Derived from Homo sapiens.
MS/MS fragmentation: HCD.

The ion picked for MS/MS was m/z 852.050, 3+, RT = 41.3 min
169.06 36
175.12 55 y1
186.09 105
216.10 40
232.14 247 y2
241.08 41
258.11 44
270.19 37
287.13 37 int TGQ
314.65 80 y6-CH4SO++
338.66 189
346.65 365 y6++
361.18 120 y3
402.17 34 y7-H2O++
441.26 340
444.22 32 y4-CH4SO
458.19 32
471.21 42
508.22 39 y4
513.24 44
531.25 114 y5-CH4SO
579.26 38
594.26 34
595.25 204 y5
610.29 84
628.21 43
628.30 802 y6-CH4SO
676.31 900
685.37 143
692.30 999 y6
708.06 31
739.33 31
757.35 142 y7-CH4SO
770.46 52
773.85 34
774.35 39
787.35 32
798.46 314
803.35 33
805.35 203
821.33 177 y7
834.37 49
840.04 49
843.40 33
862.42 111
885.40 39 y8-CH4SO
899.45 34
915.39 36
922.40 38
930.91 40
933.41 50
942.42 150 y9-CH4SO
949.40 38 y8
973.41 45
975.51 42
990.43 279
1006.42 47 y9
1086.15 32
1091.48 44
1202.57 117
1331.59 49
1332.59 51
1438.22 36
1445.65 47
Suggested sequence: NLRPFIC[Carbamidomethyl]STDENTGQEPSM[Oxidation]EGR
Reliability: leaning
Alternatives: NLRP[Oxidation]FIC[Carbamidomethyl]STDENTGQEPSMEGR [doubtful]
The peaks do not settle the modification site.
Measured neutral mass: 2553.128 Da